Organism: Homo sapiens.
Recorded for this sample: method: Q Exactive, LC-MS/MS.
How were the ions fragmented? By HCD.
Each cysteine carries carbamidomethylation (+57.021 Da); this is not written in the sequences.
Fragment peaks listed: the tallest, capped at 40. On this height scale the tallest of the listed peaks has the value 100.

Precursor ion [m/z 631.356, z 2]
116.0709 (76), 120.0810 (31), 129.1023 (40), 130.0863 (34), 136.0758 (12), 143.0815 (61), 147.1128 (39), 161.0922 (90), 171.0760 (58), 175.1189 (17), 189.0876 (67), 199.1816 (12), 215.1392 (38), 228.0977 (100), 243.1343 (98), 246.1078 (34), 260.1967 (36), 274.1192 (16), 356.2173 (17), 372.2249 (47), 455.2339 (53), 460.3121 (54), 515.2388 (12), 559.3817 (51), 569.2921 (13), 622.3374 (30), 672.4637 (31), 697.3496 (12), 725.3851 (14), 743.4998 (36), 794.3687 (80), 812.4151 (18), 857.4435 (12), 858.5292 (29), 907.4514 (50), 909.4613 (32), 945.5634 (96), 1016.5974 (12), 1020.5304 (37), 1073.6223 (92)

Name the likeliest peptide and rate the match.
STGASDAIVTVLK [firm]

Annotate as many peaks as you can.
y1 (147.1128), y2 (260.1967), y4 (460.3121), y5 (559.3817), y6 (672.4637), y7 (743.4998), y8 (858.5292), y9 (945.5634), y10 (1016.5974), y11 (1073.6223), b2 (189.0876), b3 (246.1078), y1-H2O (129.1023), y1-NH3 (130.0863), b2-H2O (171.0760), b3-H2O (228.0977), a2 (161.0922)

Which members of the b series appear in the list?
b2 and b3.

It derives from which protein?
Alanine aminotransferase 1 (GPT, P24298), residues 157 to 169.

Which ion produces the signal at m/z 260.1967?
The signal at m/z 260.1967 is annotated y2: the last 2 residues (LK), charge 1+.

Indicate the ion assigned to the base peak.
m/z 228.0977: b3-H2O, the first 3 residues (STG), charge 1+ after loss of water.